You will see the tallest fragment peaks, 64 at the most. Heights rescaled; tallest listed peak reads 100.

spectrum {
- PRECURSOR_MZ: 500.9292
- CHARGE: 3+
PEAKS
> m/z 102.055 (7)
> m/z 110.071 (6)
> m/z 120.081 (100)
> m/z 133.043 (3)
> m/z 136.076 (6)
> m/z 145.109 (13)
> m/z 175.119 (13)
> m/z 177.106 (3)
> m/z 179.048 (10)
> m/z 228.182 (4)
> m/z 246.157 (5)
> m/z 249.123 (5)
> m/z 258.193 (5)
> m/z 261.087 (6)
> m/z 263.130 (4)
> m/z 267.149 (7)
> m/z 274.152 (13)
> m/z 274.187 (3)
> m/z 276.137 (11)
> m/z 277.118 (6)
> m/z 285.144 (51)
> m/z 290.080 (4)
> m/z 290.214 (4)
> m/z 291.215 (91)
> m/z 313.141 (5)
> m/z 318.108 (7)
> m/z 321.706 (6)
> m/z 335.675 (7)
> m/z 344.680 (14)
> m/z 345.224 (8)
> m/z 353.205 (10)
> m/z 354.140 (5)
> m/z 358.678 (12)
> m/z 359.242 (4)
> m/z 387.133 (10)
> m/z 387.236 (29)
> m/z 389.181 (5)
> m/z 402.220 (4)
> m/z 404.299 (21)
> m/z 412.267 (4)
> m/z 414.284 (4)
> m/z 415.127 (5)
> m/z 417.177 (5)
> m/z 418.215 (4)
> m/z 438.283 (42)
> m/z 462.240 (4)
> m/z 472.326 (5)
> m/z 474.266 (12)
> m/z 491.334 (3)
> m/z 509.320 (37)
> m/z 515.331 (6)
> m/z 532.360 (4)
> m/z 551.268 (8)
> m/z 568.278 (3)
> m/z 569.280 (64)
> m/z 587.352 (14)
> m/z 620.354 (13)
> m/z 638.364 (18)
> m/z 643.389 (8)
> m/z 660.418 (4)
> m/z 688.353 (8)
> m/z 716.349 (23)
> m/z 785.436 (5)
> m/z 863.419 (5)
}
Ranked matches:
1) (itraq4)-AHTDFFEAFK(itraq4) (99%)
Modifications: an iTRAQ 4-plex tag on the N-terminus and an iTRAQ 4-plex tag on K10; Elemental formula: C66[13C]6H101N15[15N]2O18; Theoretical neutral mass: 1499.7652 Da; Matched intensity: 66%; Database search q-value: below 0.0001; Protein match: COP9 signalosome complex subunit 2 (Cops2, P61202); Residues: 254-263; Taxon: Mus musculus; Order not fixed by the main ion series: A1-H2, T3-D4
Fragment annotation:
y1	291.215
y2	438.283
y3	509.320
y4	638.364
y5	785.436
b2	353.205
b2^2	177.106
b4	569.280
b4^2	285.144
b5	716.349
b5^2	358.678
b6	863.419
y1-17	274.187
y4-18	620.354
b4-18	551.268
b4-18^2	276.137
a5	688.353
int(FE-28)	249.123
int(FE)	277.118
int(HTD)	354.140
immonium E	102.055
immonium H	110.071
immonium F	120.081
intact tag	145.109

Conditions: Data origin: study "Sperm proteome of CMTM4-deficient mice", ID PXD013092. Organism: Mus musculus. The sample: material: sperm; itraq mix: Cmtm4 knockout and wild type. Proteolytic enzyme: trypsin. Instrument | Q Exactive.